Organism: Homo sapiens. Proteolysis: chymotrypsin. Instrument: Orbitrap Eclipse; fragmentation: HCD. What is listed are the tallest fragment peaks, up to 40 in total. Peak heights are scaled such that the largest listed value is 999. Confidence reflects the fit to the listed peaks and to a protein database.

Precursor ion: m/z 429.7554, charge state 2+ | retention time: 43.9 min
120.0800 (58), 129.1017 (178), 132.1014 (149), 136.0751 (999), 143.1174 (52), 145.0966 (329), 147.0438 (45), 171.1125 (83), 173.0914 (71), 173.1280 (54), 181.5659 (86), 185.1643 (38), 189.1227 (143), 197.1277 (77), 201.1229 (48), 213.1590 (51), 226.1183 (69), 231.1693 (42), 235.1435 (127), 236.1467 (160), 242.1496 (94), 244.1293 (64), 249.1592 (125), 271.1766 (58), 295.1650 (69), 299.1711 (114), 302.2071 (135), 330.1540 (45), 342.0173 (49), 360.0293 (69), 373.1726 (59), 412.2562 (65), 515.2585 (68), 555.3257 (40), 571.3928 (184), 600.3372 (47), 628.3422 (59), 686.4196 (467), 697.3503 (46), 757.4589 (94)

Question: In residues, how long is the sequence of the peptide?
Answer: Its length is 8 residues.

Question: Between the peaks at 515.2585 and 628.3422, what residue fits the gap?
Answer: The gap comes to 113.0837. The residue that fits is leucine or isoleucine (L/I), residue mass 113.0841.

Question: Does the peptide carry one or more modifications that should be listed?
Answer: Modifications to report: none.

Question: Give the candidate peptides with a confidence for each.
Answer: {"TADARIVI": "almost certain, 99%"}

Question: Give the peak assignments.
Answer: y6 = 686.42, a2 = 145.10, y5 = 571.39, y1 = 132.10, y7 = 757.46, b2 = 173.09, b5 = 515.26, b6 = 628.34, y2-18 = 213.16, y2 = 231.17

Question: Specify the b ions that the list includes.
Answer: b2, b5 and b6.

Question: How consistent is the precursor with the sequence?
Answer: The calculated value is m/z 429.7558, and the resulting error is -1.0 ppm.

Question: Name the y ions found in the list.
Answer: y1, y2, y5, y6 and y7.